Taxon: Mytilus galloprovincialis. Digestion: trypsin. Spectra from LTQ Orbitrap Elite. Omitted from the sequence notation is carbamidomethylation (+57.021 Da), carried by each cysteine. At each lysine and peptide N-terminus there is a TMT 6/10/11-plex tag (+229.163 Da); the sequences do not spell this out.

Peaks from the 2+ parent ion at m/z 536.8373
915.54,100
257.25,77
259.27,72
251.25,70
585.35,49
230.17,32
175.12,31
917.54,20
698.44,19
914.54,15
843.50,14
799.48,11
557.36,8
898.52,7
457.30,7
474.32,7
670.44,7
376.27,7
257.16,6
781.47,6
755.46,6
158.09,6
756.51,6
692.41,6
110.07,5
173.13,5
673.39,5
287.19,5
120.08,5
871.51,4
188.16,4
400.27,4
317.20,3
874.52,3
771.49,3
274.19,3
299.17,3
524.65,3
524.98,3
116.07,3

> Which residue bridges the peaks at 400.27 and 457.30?
Measured gap 57.03 versus residue mass 57.02: a match to glycine (G).

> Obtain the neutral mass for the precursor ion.
(m/z − 1.00728) × 2 = 1071.660 Da.

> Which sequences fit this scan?
GLGQITVR
Confidence in the match: 0.99
Other contenders: nothing close

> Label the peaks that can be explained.
y1-17 = 158.09; y1 = 175.12; tag ion = 230.17; y2-17 = 257.16; y2 = 274.19; b1 = 287.19; int LGQ = 299.17; b2 = 400.27; b3 = 457.30; a4 = 557.36; b4 = 585.35; a5 = 670.44; y6 = 673.39; b5 = 698.44; a6 = 771.49; b6-18 = 781.47; b6 = 799.48

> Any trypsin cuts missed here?
It has none.

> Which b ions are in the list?
b1, b2, b3, b4, b5 and b6.

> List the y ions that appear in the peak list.
y1, y2 and y6.